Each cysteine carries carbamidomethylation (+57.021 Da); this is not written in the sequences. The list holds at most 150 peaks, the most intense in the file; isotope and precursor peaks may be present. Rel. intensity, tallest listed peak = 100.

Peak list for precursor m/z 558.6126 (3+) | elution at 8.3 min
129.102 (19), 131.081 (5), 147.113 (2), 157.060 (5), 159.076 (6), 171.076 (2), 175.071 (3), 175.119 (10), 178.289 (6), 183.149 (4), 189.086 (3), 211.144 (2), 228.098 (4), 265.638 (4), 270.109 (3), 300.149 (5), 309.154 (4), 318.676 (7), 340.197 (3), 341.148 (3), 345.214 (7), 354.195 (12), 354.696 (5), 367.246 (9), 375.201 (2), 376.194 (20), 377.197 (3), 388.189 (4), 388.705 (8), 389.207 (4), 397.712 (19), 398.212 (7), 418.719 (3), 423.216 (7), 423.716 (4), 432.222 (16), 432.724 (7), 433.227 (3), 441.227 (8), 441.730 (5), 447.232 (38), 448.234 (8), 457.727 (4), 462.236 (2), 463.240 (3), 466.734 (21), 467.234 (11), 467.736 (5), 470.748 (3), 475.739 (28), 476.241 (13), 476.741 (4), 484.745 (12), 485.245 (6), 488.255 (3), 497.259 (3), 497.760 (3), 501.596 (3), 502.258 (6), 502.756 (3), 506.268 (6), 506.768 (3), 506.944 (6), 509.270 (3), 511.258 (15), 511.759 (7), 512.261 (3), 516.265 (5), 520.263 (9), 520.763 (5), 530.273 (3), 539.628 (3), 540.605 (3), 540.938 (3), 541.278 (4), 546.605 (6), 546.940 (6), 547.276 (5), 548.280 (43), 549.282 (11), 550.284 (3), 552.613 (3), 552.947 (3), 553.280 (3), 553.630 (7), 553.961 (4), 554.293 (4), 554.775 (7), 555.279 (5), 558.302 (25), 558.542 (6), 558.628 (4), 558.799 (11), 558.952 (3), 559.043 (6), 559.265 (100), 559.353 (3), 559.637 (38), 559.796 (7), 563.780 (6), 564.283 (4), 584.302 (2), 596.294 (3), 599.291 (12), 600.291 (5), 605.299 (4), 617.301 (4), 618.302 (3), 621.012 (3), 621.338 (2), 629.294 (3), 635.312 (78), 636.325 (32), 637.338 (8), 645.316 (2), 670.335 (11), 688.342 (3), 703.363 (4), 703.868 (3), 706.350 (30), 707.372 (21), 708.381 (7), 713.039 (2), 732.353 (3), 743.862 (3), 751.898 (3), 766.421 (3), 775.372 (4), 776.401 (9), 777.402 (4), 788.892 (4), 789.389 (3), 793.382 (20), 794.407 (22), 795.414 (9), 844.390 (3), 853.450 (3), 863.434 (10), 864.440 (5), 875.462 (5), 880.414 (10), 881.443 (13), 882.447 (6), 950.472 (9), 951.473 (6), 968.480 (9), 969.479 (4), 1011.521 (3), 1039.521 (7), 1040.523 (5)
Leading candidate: PLRPGDASSSASTASNR
Match probability: 99%
Calculated mass: 1672.8129 Da
Precursor mass error: +1.8 ppm
Intensity explained: 55%
Cleavages seen: 13 of 16
Residues the ladder does not order: P4-D6, S15-N16
Annotation: [(635.312, "y6+"), (548.280, "y5+"), (447.232, "y4+"), (706.350, "y7+"), (475.739, "b10-H2O++"), (376.194, "y3+"), (793.382, "y8+"), (397.712, "b8++"), (432.222, "b9-H2O++"), (511.258, "b11-H2O++"), (476.241, "b10-H2O++ isotope"), (881.443, "b9+"), (354.195, "b7++"), (484.745, "b10++"), (549.282, "y5+ isotope"), (863.434, "b9-H2O+"), (175.119, "y1+"), (880.414, "y9+"), (776.401, "b8-H2O+"), (950.472, "b10-H2O+"), (367.246, "b3+"), (520.263, "b11++"), (968.480, "b10+"), (441.227, "b9++"), (388.705, "b8-H2O++"), (448.234, "y4+ isotope"), (432.724, "b9-H2O++ isotope"), (511.759, "b11-H2O++ isotope"), (398.212, "b8++ isotope"), (1039.521, "b11+"), (318.676, "b6++"), (554.775, "b12-H2O++"), (485.245, "b10++ isotope"), (951.473, "b10-H2O+ isotope"), (159.076, "internal AS"), (882.447, "b9+ isotope"), (563.780, "b12++"), (520.763, "b11++ isotope"), (864.440, "b9-H2O+ isotope"), (354.696, "b7++ isotope"), (131.081, "internal AS-CO"), (555.279, "b12-H2O++ isotope"), (1040.523, "b11+ isotope"), (441.730, "b9++ isotope"), (157.060, "internal SS-H2O"), (777.402, "b8-H2O+ isotope"), (617.301, "y6-H2O+"), (389.207, "b8-H2O++ isotope"), (605.299, "b13-H2O++"), (564.283, "b12++ isotope"), (183.149, "a2+"), (309.154, "y6-H2O++"), (265.638, "y5-H2O++"), (788.892, "y16++"), (476.741, "b10-H2O++ 2nd isotope"), (388.189, "y8-H2O++"), (775.372, "y8-H2O+"), (969.479, "b10+ isotope"), (189.086, "internal ST"), (552.947, "parent-H2O+++ isotope"), (1011.521, "a11+"), (553.280, "parent-H2O+++ 2nd isotope"), (789.389, "y16++ isotope"), (853.450, "a9+"), (270.109, "internal PGD"), (377.197, "y3+ isotope"), (688.342, "y7-H2O+"), (530.273, "y5-H2O+"), (341.148, "internal PGDA"), (732.353, "y15++"), (550.284, "y5+ 2nd isotope"), (512.261, "b11-H2O++ 2nd isotope"), (175.071, "internal SS"), (552.613, "parent-H2O+++"), (433.227, "b9-H2O++ 2nd isotope"), (618.302, "y6-H2O+ isotope"), (211.144, "b2+"), (171.076, "internal ST-H2O")]

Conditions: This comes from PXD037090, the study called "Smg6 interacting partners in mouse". Species sampled: Mus musculus. Sample conditions: material: chromatoid body from testis; genotype: Smg6 germ-cell conditional knockout (Ngn3-Cre); extract: DDX4 immunoprecipitation (chromatoid body isolation). The proteins underwent trypsin digestion. How were the spectra acquired? On LTQ Orbitrap Elite, using HCD.